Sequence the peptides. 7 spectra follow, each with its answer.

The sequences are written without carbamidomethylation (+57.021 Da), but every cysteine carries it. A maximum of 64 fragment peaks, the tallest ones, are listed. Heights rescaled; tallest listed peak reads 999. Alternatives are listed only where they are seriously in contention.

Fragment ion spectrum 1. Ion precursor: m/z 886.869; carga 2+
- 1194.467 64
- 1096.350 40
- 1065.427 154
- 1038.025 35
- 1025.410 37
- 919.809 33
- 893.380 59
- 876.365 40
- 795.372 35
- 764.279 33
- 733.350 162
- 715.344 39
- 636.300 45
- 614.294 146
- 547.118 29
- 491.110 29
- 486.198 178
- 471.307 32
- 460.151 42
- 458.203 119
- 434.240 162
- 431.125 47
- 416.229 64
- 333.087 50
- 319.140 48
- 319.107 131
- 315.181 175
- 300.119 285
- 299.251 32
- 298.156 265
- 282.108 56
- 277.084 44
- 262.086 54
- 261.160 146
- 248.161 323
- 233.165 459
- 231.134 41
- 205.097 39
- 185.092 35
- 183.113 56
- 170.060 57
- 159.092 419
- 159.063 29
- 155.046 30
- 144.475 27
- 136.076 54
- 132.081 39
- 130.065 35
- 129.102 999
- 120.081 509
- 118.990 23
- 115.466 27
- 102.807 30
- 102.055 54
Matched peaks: 248.161 (y(2) +KT); 434.240 (y(3) +W); 636.300 (y(5) +SD); 733.350 (y(6) +P); 893.380 (y(7) +C); 1065.427 (y(9) +GD); 1194.467 (y(10) +E); 261.160 (b(2) +LF); 102.055 (y(1)-H2O); 231.134 (y(2)-NH3); 416.229 (y(3)-H2O); 715.344 (y(6)-H2O); 876.365 (y(7)-NH3); 233.165 (a(2)); 185.092 (internal PS); 205.097 (internal FG); 262.086 (internal NM(+15.99)); 277.084 (internal M(+15.99)E); 282.108 (internal PSD-H2O); 300.119 (internal PSD); 315.181 (internal WK); 319.107 (internal GNM(+15.99)); 319.140 (internal FGN); 333.087 (internal GDC); 460.151 (internal DCPS); 486.198 (internal PSDW); 614.294 (internal PSDWK); 120.081 (imm(F)); 159.092 (imm(W))
Possible identities:
1) LFGNM(+15.99)EGDCPSDWKT, probability 99%

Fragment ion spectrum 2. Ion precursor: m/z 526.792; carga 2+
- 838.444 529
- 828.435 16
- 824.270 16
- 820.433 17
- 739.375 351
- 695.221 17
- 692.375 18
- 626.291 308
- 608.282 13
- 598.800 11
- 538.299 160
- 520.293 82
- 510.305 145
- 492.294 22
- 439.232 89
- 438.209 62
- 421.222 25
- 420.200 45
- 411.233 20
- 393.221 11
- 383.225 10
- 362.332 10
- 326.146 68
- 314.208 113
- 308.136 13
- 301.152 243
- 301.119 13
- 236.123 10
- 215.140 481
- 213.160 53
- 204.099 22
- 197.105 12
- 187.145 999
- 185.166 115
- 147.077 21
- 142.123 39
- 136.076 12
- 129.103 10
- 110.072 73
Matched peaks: 147.077 (y(1) +Q); 204.099 (y(2) +G); 301.152 (y(3) +P); 438.209 (y(4) +H); 626.291 (y(6) +TS); 739.375 (y(7) +I); 838.444 (y(8) +V); 215.140 (b(2) +TI); 314.208 (b(3) +V); 420.200 (y(4)-H2O); 608.282 (y(6)-H2O); 820.433 (y(8)-H2O); 187.145 (a(2)); 185.166 (internal IV-CO); 213.160 (internal IV); 308.136 (internal TSH-H2O); 326.146 (internal TSH); 439.232 (internal ITSH); 110.072 (imm(H))
Possible identities:
1) TIVITSHPGQ, probability 99%

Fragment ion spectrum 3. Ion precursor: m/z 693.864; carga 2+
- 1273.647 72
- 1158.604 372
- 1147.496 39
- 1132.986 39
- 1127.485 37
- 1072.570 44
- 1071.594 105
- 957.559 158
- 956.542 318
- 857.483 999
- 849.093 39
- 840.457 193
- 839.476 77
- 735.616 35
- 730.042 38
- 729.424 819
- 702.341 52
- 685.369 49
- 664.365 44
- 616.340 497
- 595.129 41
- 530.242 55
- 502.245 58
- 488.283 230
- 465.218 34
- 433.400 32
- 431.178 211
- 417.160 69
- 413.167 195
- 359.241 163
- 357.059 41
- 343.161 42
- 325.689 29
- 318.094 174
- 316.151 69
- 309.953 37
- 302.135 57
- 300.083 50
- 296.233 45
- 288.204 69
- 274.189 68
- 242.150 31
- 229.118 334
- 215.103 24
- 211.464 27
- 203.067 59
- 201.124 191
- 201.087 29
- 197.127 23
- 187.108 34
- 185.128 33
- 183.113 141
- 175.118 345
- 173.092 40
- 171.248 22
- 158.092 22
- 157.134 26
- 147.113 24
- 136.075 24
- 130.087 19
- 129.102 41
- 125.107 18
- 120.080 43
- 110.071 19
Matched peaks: 175.118 (y(1) +R); 288.204 (y(2) +I); 359.241 (y(3) +A); 488.283 (y(4) +E); 616.340 (y(5) +Q); 729.424 (y(6) +L); 857.483 (y(7) +Q); 956.542 (y(8) +V); 1071.594 (y(9) +D); 1158.604 (y(10) +S); 1273.647 (y(11) +D); 229.118 (b(2) +LD); 316.151 (b(3) +S); 431.178 (b(4) +D); 530.242 (b(5) +V); 158.092 (y(1)-NH3); 839.476 (y(7)-H2O); 840.457 (y(7)-NH3); 413.167 (b(4)-H2O); 201.124 (a(2)); 157.134 (internal AI-CO); 173.092 (internal EA-CO); 185.128 (internal AI); 187.108 (internal DV-CO); 201.087 (internal EA); 203.067 (internal DS); 215.103 (internal DV); 242.150 (internal QL); 300.083 (internal DSD-H2O); 302.135 (internal SDV); 318.094 (internal DSD); 343.161 (internal DVQ); 417.160 (internal DSDV)
Possible identities:
1) LDSDVQLQEAIR, probability 99%

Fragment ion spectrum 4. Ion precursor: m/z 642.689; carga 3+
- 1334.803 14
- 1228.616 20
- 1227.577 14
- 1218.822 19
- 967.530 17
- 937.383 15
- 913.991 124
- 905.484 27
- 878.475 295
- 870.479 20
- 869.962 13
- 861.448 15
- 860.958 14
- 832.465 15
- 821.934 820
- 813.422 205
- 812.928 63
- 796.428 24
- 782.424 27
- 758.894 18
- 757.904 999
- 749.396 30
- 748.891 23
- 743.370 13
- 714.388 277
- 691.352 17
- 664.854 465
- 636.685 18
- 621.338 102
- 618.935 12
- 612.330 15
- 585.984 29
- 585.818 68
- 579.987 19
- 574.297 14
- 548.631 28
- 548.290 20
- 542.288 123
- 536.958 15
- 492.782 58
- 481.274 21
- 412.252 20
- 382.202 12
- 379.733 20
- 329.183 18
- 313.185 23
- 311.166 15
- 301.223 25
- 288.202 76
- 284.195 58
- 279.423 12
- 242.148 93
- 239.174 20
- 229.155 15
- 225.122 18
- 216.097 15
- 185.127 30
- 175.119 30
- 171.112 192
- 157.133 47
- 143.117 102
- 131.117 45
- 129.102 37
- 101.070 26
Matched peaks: 175.119 (y(1) +R); 288.202 (y(2) +I); 379.733 (y(6) 2+); 492.782 (y(8) 2+ +PE); 585.818 (y(9) 2+ +W); 621.338 (y(10) 2+ +A); 664.854 (y(11) 2+ +S); 714.388 (y(12) 2+ +V); 757.904 (y(13) 2+ +S); 821.934 (y(14) 2+ +Q); 548.290 (y(14) 3+); 878.475 (y(15) 2+ +I); 585.984 (y(15) 3+); 913.991 (y(16) 2+ +A); 171.112 (b(2) +VA); 284.195 (b(3) +I); 412.252 (b(4) +Q); 870.479 (y(7)-NH3); 967.530 (y(8)-NH3); 612.330 (y(10)-H2O 2+); 748.891 (y(13)-H2O 2+); 749.396 (y(13)-NH3 2+); 812.928 (y(14)-H2O 2+); 813.422 (y(14)-NH3 2+); 869.962 (y(15)-NH3 2+); 905.484 (y(16)-NH3 2+); 481.274 (b(5)-H2O); 143.117 (a(2)); 636.685 (p-H2O 3+); 157.133 (internal AI-CO); 185.127 (internal AI); 216.097 (internal QS); 242.148 (internal IQ); 313.185 (internal AIQ); 329.183 (internal IQS); 101.070 (imm(Q))
Possible identities:
1) VAIQSVSAWPEKRGEIR, probability 99%

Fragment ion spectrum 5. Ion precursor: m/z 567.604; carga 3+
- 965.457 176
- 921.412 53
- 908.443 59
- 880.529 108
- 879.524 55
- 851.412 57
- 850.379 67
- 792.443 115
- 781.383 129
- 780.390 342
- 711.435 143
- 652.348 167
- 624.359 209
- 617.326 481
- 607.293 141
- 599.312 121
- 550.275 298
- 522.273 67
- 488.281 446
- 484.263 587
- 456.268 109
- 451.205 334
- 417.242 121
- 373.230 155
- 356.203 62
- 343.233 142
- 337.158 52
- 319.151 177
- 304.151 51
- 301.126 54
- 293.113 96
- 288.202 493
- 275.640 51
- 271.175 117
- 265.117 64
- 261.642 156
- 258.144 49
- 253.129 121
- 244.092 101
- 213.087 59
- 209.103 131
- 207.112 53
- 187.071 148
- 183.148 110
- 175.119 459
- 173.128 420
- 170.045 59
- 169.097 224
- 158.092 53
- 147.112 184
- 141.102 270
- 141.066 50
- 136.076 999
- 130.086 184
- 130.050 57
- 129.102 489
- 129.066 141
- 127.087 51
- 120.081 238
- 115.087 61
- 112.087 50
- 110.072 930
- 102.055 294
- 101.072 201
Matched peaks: 175.119 (y(1) +R); 288.202 (y(2) +L); 417.242 (y(3) +E); 488.281 (y(4) +A); 617.326 (y(5) +E); 780.390 (y(6) +Y); 851.412 (y(7) +A); 908.443 (y(8) +G); 965.457 (y(9) +G); 209.103 (b(2) +HA); 337.158 (b(3) +Q); 451.205 (b(4) +N); 550.275 (b(5) +V); 275.640 (b(5) 2+); 607.293 (b(6) +G); 304.151 (b(6) 2+); 850.379 (b(9) +EGG); 921.412 (b(10) +A); 158.092 (y(1)-NH3); 271.175 (y(2)-NH3); 599.312 (y(5)-H2O); 319.151 (b(3)-H2O); 522.273 (a(5)); 129.066 (internal GA); 187.071 (internal GE); 244.092 (internal GEG); 265.117 (internal YE-CO); 293.113 (internal YE); 101.072 (imm(Q)); 102.055 (imm(E)); 110.072 (imm(H)); 112.087 (imm(R-NH3)); 136.076 (imm(Y))
Possible identities:
1) HAQNVGEGGAYEAELR, probability 99%

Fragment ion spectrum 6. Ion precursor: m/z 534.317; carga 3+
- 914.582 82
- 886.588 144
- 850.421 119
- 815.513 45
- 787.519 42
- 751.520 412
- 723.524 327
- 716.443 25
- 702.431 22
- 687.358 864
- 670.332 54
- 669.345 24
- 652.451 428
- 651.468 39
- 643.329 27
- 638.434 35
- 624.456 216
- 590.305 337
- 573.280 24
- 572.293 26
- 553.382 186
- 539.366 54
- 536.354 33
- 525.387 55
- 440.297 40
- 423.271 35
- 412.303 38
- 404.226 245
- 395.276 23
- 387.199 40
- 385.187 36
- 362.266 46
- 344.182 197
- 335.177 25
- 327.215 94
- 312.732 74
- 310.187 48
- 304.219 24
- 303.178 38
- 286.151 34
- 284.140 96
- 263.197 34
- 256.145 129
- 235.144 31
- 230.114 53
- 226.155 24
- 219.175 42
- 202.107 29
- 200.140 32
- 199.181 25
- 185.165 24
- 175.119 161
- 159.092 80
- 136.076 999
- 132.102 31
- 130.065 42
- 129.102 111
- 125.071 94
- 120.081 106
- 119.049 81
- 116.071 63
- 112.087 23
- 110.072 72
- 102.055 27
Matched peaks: 175.119 (y(1) +R); 303.178 (y(2) +Q); 404.226 (y(3) +T); 590.305 (y(4) +W); 687.358 (y(5) +P); 344.182 (y(5) 2+); 850.421 (y(6) +Y); 327.215 (b(3) +LGR); 440.297 (b(4) +L); 553.382 (b(5) +L); 652.451 (b(6) +V); 751.520 (b(7) +V); 914.582 (b(8) +Y); 286.151 (y(2)-NH3); 387.199 (y(3)-NH3); 572.293 (y(4)-H2O); 573.280 (y(4)-NH3); 669.345 (y(5)-H2O); 670.332 (y(5)-NH3); 335.177 (y(5)-H2O 2+); 310.187 (b(3)-NH3); 423.271 (b(4)-NH3); 536.354 (b(5)-NH3); 412.303 (a(4)); 525.387 (a(5)); 624.456 (a(6)); 723.524 (a(7)); 886.588 (a(8)); 230.114 (internal TQ); 256.145 (internal PW-CO); 284.140 (internal PW); 385.187 (internal PWT); 112.087 (imm(R-NH3)); 136.076 (imm(Y)); 159.092 (imm(W))
Possible identities:
1) LGRLLVVYPWTQR, probability 99%

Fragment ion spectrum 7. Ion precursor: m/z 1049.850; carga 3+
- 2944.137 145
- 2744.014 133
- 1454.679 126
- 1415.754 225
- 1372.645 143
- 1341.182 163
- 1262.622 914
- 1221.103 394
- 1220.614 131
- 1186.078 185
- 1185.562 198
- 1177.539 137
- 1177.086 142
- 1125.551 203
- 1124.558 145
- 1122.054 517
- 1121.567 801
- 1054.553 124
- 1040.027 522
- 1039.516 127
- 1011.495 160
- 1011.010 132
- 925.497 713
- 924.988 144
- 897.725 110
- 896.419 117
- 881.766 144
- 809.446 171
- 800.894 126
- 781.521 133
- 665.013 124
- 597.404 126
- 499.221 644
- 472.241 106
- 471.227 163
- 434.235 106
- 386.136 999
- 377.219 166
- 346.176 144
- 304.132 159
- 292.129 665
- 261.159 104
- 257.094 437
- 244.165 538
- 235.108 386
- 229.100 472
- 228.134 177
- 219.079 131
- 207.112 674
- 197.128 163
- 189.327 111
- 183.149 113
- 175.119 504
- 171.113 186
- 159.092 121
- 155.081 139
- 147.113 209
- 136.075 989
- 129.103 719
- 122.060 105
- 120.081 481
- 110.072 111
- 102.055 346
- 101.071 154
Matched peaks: 175.119 (y(1) +R); 597.404 (y(5)); 781.521 (y(7) +AL); 1415.754 (y(12)); 924.988 (y(15) 2+ +NYR); 1011.010 (y(17) 2+ +GD); 1039.516 (y(18) 2+ +G); 1220.614 (y(21) 2+ +AQY); 235.108 (b(2) +AY); 292.129 (b(3) +G); 1372.645 (b(25)-NH3 2+); 207.112 (a(2)); 228.134 (internal GLG); 304.132 (internal GVM(+15.99)); 101.071 (imm(Q)); 102.055 (imm(E)); 120.081 (imm(F)); 136.075 (imm(Y))
Possible identities:
1) AYGLGVM(+15.99)AQYGGDNYRPFCTEALPLLVR, probability 90%

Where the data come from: Organism(s): Homo sapiens. Ions fragmented via HCD.